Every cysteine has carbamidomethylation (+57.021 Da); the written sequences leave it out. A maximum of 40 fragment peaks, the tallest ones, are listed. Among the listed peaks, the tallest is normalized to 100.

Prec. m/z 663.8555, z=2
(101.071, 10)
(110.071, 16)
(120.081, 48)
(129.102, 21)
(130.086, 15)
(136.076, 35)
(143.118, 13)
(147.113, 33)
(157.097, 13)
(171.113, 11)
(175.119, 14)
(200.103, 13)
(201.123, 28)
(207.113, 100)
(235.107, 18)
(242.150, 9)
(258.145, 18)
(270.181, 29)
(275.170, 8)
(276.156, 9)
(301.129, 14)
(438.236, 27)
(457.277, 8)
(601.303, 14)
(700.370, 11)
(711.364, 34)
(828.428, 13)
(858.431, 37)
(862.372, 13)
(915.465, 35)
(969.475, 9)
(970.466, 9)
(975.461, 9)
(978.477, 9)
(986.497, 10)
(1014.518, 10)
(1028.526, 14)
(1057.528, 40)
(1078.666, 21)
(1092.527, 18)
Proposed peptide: VGIAQFSSVYQK (99%)
Monoisotopic mass: 1325.6980 Da; Explained intensity: 68%; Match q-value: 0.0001; Protein match: Collagen alpha-6(VI) chain (col6a4a, A0AB32TBZ3); Species: Danio rerio; Order not fixed by the main ion series: V1-G2, S7-V9
Identified fragments: 101.071 (immonium Q); 120.081 (immonium F); 129.102 (a2); 130.086 (y1-NH3); 136.076 (immonium Y); 143.118 (internal GI-CO); 147.113 (y1); 157.097 (b2); 171.113 (internal GI); 200.103 (internal AQ); 207.113 (internal FS-CO); 235.107 (internal FS); 242.150 (internal GIA); 258.145 (y2-NH3); 270.181 (b3); 275.170 (y2); 438.236 (y3); 711.364 (y6); 858.431 (y7); 969.475 (y8-NH3); 986.497 (y8); 1057.528 (y9)

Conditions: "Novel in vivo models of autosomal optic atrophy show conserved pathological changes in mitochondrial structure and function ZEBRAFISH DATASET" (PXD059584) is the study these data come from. Source species: Danio rerio. Experimental condition: material: larval heads. Proteins were digested with trypsin. Analysis was carried out on Q Exactive. Charge deconvolution was applied to those fragments whose charge was readable.